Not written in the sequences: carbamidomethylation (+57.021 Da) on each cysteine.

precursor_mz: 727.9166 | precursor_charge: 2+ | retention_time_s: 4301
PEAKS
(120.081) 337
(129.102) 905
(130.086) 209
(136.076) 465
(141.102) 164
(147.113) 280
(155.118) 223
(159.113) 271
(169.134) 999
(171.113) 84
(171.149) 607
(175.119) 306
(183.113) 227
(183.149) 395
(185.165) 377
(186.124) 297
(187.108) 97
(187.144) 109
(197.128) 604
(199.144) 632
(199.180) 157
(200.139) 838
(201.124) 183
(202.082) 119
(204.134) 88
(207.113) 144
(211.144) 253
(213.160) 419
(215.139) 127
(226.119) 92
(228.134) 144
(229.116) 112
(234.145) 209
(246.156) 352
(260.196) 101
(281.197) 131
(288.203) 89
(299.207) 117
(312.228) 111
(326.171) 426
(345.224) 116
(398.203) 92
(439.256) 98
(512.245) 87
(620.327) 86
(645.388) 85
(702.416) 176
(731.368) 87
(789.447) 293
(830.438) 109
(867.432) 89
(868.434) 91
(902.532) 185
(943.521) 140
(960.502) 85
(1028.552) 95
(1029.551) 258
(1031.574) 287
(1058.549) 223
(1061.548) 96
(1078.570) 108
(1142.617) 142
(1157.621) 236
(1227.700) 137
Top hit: NIPVELSGANSLIK
Probability correct: 99%
Mods: none | Theoretical neutral mass: 1453.8140 Da | Precursor mass error: +3.2 ppm | Explained intensity: 24% | Backbone bonds with an ion: 8 of 13 | Organism: Treponema denticola | Measured neutral mass: 1453.819 Da
Fragment matches:
- 129.102: y1-H2O
- 130.086: y1-NH3
- 147.113: y1
- 200.139: a2
- 228.134: b2
- 260.196: y2
- 645.388: y6
- 702.416: y7
- 789.447: y8
- 902.532: y9
- 1031.574: y10
- 1227.700: y12
Apparently also in the isolation window: GKIVDLVQELDAR (2+), giving y1 175.119, b2 186.124, y2 246.156, b3 299.207, y6 731.368, y7 830.438, y8 943.521, y9 1058.549, y10 1157.621

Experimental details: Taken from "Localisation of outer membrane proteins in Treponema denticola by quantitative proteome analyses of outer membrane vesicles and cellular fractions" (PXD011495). Organism: Treponema denticola ATCC 35405. Recorded for this sample: strain: ATCC 35405. The digesting enzyme was trypsin. Recorded on Q Exactive.